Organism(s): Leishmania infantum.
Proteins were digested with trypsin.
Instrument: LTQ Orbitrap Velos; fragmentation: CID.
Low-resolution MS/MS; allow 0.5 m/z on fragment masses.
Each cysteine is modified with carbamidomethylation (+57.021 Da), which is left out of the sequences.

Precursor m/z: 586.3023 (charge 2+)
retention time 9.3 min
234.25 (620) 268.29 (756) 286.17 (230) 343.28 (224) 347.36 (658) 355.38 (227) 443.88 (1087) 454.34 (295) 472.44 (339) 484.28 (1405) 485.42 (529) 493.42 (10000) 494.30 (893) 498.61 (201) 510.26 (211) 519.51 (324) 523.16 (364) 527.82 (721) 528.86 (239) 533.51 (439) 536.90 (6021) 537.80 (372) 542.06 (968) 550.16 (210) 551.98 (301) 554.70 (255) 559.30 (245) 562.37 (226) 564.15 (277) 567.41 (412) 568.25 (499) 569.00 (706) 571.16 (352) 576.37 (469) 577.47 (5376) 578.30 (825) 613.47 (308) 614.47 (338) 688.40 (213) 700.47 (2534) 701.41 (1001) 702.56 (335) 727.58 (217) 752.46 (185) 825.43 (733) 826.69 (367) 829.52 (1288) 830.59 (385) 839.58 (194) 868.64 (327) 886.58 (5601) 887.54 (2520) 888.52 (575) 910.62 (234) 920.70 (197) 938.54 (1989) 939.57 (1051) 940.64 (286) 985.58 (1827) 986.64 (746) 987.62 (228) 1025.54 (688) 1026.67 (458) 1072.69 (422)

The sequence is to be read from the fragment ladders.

Precursor: m/z 586.3023; charge: 2+; neutral mass: 1170.590 Da.

From a start of water plus a proton (19.018), the y ions read from the C-terminal end:
y2 234.25: +215.23 = a gap consistent with K/Q + S, or N + T
y3 347.36: +113.11 = L/I
y4 484.28: +136.92 = H
y5 613.47: +129.19 = E
y6 700.47: +87.00 = S
y7 829.52: +129.05 = E
y8 886.58: +57.06 = G
y9 985.58: +99.00 = V
y10 1072.69: +87.11 = S
Step from the final y ion to the whole peptide (MH+): 98.91 = V

We read the b series from the N-terminus, starting from a proton (1.007):
b(n) 286.17: +285.16 = a gap consistent with E + R, or V + W
b(n) 343.28: +57.11 = G
b(n) 472.44: +129.16 = E
b(n) 559.30: +86.86 = S
b(n) 688.40: +129.10 = E
b(n) 825.43: +137.03 = H
b(n) 938.54: +113.11 = L/I
b(n) 1025.54: +87.00 = S
MH+ minus water minus the last b ion: 128.05 = K/Q

Match = VSVGESEHISK, mass (calc.) = 1170.588 Da. The mass differences alone cannot distinguish L from I or K from Q.

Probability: 99%
Fragment annotation: 234.25 -> y(2), 268.29 -> b(3)-H2O, 286.17 -> b(3), 343.28 -> b(4), 347.36 -> y(3), 443.88 -> y(8)++, 454.34 -> b(5)-H2O, 472.44 -> b(5), 484.28 -> y(4), 485.42 -> y(4) isotope, 493.42 -> y(9)++, 536.90 -> y(10)++, 559.30 -> b(6), 577.47 -> p-H2O++, 613.47 -> y(5), 688.40 -> b(7), 700.47 -> y(6), 701.41 -> y(6) isotope, 825.43 -> b(8), 829.52 -> y(7), 830.59 -> y(7) isotope, 886.58 -> y(8), 887.54 -> y(8) isotope, 938.54 -> b(9), 939.57 -> b(9) isotope, 985.58 -> y(9), 986.64 -> y(9) isotope, 1025.54 -> b(10), 1026.67 -> b(10) isotope, 1072.69 -> y(10)